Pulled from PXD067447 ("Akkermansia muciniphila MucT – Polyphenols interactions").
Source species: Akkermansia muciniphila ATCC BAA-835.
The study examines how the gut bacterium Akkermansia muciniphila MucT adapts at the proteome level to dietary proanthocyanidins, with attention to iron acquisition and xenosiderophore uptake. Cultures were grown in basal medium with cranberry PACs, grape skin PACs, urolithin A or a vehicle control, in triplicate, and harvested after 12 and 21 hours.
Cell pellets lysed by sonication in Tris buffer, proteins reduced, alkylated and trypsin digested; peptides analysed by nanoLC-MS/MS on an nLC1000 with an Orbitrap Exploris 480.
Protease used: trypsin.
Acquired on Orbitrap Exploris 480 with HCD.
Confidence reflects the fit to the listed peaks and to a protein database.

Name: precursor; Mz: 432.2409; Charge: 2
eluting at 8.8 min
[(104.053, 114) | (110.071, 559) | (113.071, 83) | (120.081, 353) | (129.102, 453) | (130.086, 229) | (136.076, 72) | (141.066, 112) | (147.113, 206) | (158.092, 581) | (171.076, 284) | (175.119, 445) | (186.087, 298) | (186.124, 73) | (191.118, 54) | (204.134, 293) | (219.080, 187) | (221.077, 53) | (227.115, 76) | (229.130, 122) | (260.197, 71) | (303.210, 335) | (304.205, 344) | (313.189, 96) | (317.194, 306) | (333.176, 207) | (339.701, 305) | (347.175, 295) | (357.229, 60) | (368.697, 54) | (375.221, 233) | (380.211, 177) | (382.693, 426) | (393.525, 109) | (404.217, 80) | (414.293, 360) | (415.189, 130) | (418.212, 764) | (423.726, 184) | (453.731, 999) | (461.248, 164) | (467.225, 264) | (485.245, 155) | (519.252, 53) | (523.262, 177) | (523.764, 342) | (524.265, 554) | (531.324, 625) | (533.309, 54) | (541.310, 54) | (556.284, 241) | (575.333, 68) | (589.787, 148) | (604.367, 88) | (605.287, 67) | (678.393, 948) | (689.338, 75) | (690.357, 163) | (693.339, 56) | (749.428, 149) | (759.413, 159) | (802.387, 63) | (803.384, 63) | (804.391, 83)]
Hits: {"NAFVEKR": "fairly confident, 95%"}
PTMs: none
Calculated monoisotopic mass: 862.4661 Da
Taxon: Akkermansia muciniphila
Precursor neutral mass: 862.467 Da
Residues whose order the peaks leave open: V4-E5
Matched peaks:
[(104.053, 114) none | (110.071, 559) none | (113.071, 83) none | (120.081, 353) Imm-F | (129.102, 453) none | (130.086, 229) none | (136.076, 72) none | (141.066, 112) none | (147.113, 206) none | (158.092, 581) a2 | (171.076, 284) none | (175.119, 445) y1 | (186.087, 298) b2 | (186.124, 73) none | (191.118, 54) none | (204.134, 293) none | (219.080, 187) none | (221.077, 53) none | (227.115, 76) none | (229.130, 122) none | (260.197, 71) none | (303.210, 335) y2 | (304.205, 344) none | (313.189, 96) none | (317.194, 306) none | (333.176, 207) none | (339.701, 305) y5++ | (347.175, 295) none | (357.229, 60) none | (368.697, 54) none | (375.221, 233) y6++ | (380.211, 177) none | (382.693, 426) none | (393.525, 109) none | (404.217, 80) none | (414.293, 360) none | (415.189, 130) none | (418.212, 764) none | (423.726, 184) precursor-NH3++ | (453.731, 999) none | (461.248, 164) none | (467.225, 264) none | (485.245, 155) none | (519.252, 53) none | (523.262, 177) none | (523.764, 342) none | (524.265, 554) none | (531.324, 625) y4 | (533.309, 54) none | (541.310, 54) none | (556.284, 241) none | (575.333, 68) none | (589.787, 148) none | (604.367, 88) none | (605.287, 67) none | (678.393, 948) y5 | (689.338, 75) none | (690.357, 163) none | (693.339, 56) none | (749.428, 149) y6 | (759.413, 159) none | (802.387, 63) none | (803.384, 63) none | (804.391, 83) none]
Likely interfering peptide: ARQEAHAAAMIK [z=3] - 147.113 -> y1; 260.197 -> y2; 485.245 -> b4; 533.309 -> y5; 556.284 -> b5; 693.339 -> b6